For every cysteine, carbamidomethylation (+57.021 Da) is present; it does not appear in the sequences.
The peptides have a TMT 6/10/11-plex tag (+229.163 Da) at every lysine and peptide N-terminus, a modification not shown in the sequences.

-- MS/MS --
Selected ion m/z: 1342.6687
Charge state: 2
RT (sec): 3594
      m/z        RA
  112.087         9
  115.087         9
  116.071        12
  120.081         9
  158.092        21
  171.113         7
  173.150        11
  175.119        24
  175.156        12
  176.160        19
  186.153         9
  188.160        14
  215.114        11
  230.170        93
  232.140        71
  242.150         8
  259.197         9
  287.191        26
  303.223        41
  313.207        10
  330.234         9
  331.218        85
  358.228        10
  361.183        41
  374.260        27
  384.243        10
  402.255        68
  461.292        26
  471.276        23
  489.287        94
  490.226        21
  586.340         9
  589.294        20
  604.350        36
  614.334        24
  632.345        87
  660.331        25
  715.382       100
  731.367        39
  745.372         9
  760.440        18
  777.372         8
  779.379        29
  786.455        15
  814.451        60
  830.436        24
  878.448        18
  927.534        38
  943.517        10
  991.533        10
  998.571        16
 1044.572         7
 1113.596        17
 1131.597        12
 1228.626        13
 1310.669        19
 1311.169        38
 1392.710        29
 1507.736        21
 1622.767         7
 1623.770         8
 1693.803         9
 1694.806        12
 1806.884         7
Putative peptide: TASE(+14.02)M(+15.99)VLADDNFSTIVAAVEEGR
P(correct): 90%
Competing matches: none close
Monoisotopic mass: 2683.3214 Da
Error: +0.6 ppm
Backbone bonds with an ion: 21 of 22
Precursor neutral mass: 2683.323 Da
Residues whose order the peaks leave open: N11-F12
Peak identities: 112.09: imm R-17, 120.08: imm F, 158.09: y1-17, 171.11: internal-VA, 175.12: y1, 215.11: y2-17, 230.17: intact tag, 232.14: y2, 242.15: internal-VAA, 303.22: a1, 331.22: b1, 361.18: y3, 374.26: a2, 384.24: b2-18, 402.26: b2, 461.29: a3, 471.28: b3-18, 489.29: b3, 490.23: y4, 589.29: y5, 604.35: a4, 614.33: b4-18, 632.35: b4, 660.33: y6, 715.38: b5-64, 731.37: y7, 745.37: y14-18(2+), 779.38: b5, 814.45: b6-64, 830.44: y8, 878.45: b6, 927.53: b7-64, 943.52: y9, 991.53: b7, 998.57: b8-64, 1044.57: y10, 1113.60: y11-18, 1131.60: y11, 1228.63: b10-64, 1310.67: parent-64(2+), 1311.17: parent-64(2+)+i, 1392.71: y13, 1507.74: y14, 1622.77: y15, 1623.77: y15+i, 1693.80: y16, 1694.81: y16+i, 1806.88: y17

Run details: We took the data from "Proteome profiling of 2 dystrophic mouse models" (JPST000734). Sample organism: Mus musculus. Protease used: trypsin. MS2 spectra: HCD, acquired on Q Exactive.